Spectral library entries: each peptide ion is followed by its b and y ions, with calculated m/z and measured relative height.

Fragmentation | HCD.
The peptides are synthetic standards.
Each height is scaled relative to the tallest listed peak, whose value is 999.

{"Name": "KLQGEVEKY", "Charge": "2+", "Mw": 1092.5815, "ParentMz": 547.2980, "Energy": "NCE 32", "mz": [182.081, 242.186, 310.176, 370.245, 427.266, 439.219, 456.761, 538.287, 556.309, 655.377, 667.330, 724.351, 784.420, 852.410, 912.515, 965.494], "intensity": [291, 159, 621, 205, 27, 162, 16, 313, 288, 521, 61, 311, 999, 324, 190, 358], "assignment": ["y1", "b2", "y2", "b3", "b4", "y3", "b8 2+", "y4", "b5", "b6", "y5", "y6", "b7", "y7", "b8", "y8"]}

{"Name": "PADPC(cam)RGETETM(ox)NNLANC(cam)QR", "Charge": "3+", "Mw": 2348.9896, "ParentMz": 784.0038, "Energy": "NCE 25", "mz": [169.097, 175.119, 284.124, 303.178, 381.177, 438.211, 442.190, 463.208, 557.235, 568.750, 577.251, 607.759, 619.274, 648.288, 681.277, 738.298, 761.372, 795.320, 851.862, 875.415, 883.373, 887.380, 944.402, 984.420, 985.417, 989.458, 1033.944, 1091.457, 1113.463, 1126.976, 1136.494, 1361.546], "intensity": [175, 94, 651, 66, 63, 44, 42, 150, 157, 99, 532, 171, 118, 999, 221, 241, 500, 628, 520, 244, 69, 140, 56, 133, 69, 315, 895, 489, 183, 216, 89, 87], "assignment": ["b2", "y1", "b3", "y2", "b4", "y7 2+", "b8 2+", "y3", "b10 2+", "y9 2+", "y4", "b11 2+", "y10 2+", "y5", "b12 2+", "b13 2+", "y6", "b14 2+", "b15 2+", "y7", "b8", "b16 2+", "b17 2+", "b9", "y16 2+", "y8", "y17 2+", "y18 2+", "b10", "y19 2+", "y9", "b12"]}

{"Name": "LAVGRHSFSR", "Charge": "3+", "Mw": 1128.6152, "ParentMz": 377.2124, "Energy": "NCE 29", "mz": [175.119, 185.128, 262.151, 317.159, 395.209, 409.219, 423.720, 473.254, 496.251, 508.773, 633.310, 789.411], "intensity": [76, 78, 22, 32, 14, 27, 222, 734, 78, 999, 111, 21], "assignment": ["y1", "b2", "y2", "y5 2+", "y6 2+", "y3", "y7 2+", "y8 2+", "y4", "y9 2+", "y5", "y6"]}

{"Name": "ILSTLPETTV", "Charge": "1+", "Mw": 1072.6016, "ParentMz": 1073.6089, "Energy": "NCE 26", "mz": [219.134, 227.175, 314.207, 320.182, 415.255, 449.224, 528.339, 546.277, 659.361, 754.435, 760.409, 847.441, 855.482, 956.530, 960.525], "intensity": [3, 25, 8, 29, 135, 5, 103, 999, 72, 20, 15, 23, 24, 15, 3], "assignment": ["y2", "b2", "b3", "y3", "b4", "y4", "b5", "y5", "y6", "b7", "y7", "y8", "b8", "b9", "y9"]}

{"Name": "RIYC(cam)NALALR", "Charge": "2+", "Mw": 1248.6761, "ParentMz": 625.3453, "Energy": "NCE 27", "mz": [175.119, 270.192, 272.184, 288.203, 354.168, 359.240, 389.687, 433.256, 446.229, 472.324, 481.747, 490.753, 538.289, 543.361, 593.286, 657.404, 707.329, 778.366, 817.435, 891.451, 962.488, 980.498, 1075.572, 1093.582], "intensity": [999, 49, 19, 23, 26, 63, 177, 15, 116, 25, 140, 16, 18, 40, 15, 51, 92, 213, 65, 279, 450, 215, 560, 402], "assignment": ["y1", "b2", "y5 2+", "y2", "b5 2+", "y3", "b6 2+", "b3", "b7 2+", "y4", "b8 2+", "y8 2+", "b9 2+", "y5", "b4", "y6", "b5", "b6", "y7", "b7", "b8", "y8", "b9", "y9"]}

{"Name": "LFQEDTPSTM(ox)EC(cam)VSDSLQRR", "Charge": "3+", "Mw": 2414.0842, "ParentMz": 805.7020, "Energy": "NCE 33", "mz": [175.119, 261.160, 330.201, 389.218, 560.780, 633.288, 659.395, 792.859, 841.385, 891.909, 918.420, 949.423, 1013.944, 1077.973], "intensity": [263, 315, 155, 186, 179, 85, 464, 194, 999, 645, 279, 506, 430, 154], "assignment": ["y1", "b2", "y5 2+", "b3", "y9 2+", "b5", "y5", "y13 2+", "y14 2+", "y15 2+", "b8", "y16 2+", "y17 2+", "y18 2+"]}

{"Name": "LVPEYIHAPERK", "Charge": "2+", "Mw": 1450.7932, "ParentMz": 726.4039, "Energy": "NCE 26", "mz": [213.160, 507.280, 529.309, 600.346, 620.328, 669.862, 737.405, 850.489, 923.499, 1013.553, 1239.648], "intensity": [33, 13, 44, 42, 999, 37, 81, 16, 10, 31, 105], "assignment": ["b2", "y8 2+", "y4", "y5", "y10 2+", "y11 2+", "y6", "y7", "b8", "y8", "y10"]}

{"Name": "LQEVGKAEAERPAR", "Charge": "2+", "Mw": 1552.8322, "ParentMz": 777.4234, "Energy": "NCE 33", "mz": [175.119, 242.150, 343.209, 371.193, 470.261, 499.310, 514.286, 527.282, 542.797, 592.331, 655.377, 656.852, 699.390, 720.881, 828.432, 855.457, 899.469, 926.494, 1027.564, 1055.537, 1084.586, 1183.654, 1211.638, 1312.697, 1379.728], "intensity": [676, 857, 761, 966, 163, 557, 142, 68, 297, 999, 80, 363, 638, 210, 118, 229, 289, 48, 92, 251, 232, 117, 235, 123, 198], "assignment": ["y1", "b2", "y3", "b3", "b4", "y4", "y9 2+", "b5", "y10 2+", "y11 2+", "b6", "y12 2+", "y6", "y13 2+", "y7", "b8", "y8", "b9", "y9", "b10", "y10", "y11", "b11", "y12", "b13"]}

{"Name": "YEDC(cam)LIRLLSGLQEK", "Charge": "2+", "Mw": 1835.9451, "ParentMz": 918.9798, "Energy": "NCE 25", "mz": [147.113, 276.155, 293.113, 404.214, 408.140, 517.298, 574.320, 661.352, 681.255, 715.413, 717.376, 772.927, 774.436, 781.406, 794.339, 845.927, 950.440, 1043.621, 1063.524, 1156.705, 1176.608, 1263.640, 1320.662, 1433.746, 1561.804, 1690.847], "intensity": [311, 478, 35, 457, 45, 157, 387, 719, 50, 999, 41, 699, 204, 46, 78, 248, 216, 262, 76, 47, 643, 192, 77, 367, 188, 135], "assignment": ["y1", "y2", "b2", "y3", "b3", "y4", "y5", "y6", "b5", "y12 2+", "b12 2+", "y13 2+", "y7", "b13 2+", "b6", "b14 2+", "b7", "y9", "b8", "y10", "b9", "b10", "b11", "b12", "b13", "b14"]}